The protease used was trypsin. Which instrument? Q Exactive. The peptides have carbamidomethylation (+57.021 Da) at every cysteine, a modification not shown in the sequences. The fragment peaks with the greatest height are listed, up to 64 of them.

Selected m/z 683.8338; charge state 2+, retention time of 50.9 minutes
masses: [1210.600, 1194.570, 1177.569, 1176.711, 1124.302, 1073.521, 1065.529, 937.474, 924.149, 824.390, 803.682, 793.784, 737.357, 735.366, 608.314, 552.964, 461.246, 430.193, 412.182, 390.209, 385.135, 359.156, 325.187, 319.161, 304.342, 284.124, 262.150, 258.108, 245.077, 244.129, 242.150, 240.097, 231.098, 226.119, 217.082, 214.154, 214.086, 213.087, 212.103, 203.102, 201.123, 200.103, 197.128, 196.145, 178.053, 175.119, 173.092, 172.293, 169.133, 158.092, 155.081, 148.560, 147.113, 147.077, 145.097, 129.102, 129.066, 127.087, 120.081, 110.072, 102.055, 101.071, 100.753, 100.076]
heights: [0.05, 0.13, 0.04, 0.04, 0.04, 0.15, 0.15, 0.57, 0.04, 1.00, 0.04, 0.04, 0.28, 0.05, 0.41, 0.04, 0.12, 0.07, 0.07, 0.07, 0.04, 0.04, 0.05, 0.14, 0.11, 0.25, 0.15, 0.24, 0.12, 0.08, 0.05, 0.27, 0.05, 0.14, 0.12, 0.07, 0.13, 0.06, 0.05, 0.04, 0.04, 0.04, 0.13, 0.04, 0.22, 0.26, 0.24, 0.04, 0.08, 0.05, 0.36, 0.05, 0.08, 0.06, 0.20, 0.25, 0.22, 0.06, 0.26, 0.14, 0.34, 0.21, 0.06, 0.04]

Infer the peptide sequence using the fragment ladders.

Since the precursor at m/z 683.8338 has charge 2+, its neutral mass is 1365.653 Da.

The y series is read from the C-terminus and starts from water plus a proton (19.018):
y1 175.119: +156.101 = R
y2 262.150: +87.031 = S
y3 390.209: +128.059 = Q
y4 461.246: +71.037 = A
y5 608.314: +147.068 = F
y6 737.357: +129.043 = E
y7 824.390: +87.033 = S
y8 937.474: +113.084 = L/I
y9 1065.529: +128.055 = Q
y10 1194.570: +129.041 = E
From the end of the y ladder to the whole peptide (MH+): 172.09 = a gap, perhaps A + T

With a proton (1.007) as the starting point, the b ladder from the N-terminus reads:
b2 173.092: +172.085 = a gap, perhaps A + T
b4 430.193: +257.101 = a gap, perhaps A + W, or C(+57.02) + P, or E + Q

Reading, N- to C-terminus: <172.085>EQLSEFAQSR (unresolved stretches are given as masses). Read L as L or I.

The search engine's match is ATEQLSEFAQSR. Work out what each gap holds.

The gap of 172.085 is AT, calculated 172.085.
The peptide's calculated mass is 1365.652 Da.

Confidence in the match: 99%
Annotation: y7+ = 824.390, y8+ = 937.474, y5+ = 608.314, b2-H2O+ = 155.081, E immonium = 102.055, y6+ = 737.357, int. EQ-H2O = 240.097, F immonium = 120.081, y1+ = 175.119, b3-H2O+ = 284.124, b2+ = 173.092, int. EQ = 258.108, Q immonium = 101.071, a2+ = 145.097, y9+ = 1065.529, y2+ = 262.150, y10+ = 1194.570, y4+ = 461.246, int. SE = 217.082, y3+ = 390.209, b4-H2O+ = 412.182, int. QL-CO = 214.154, b4+ = 430.193, int. TE-H2O = 213.087, int. TE = 231.098, y1-NH3+ = 158.092, int. QL = 242.150, int. AQ = 200.103, int. LS = 201.123, int. TE-CO = 203.102, int. TEQ = 359.156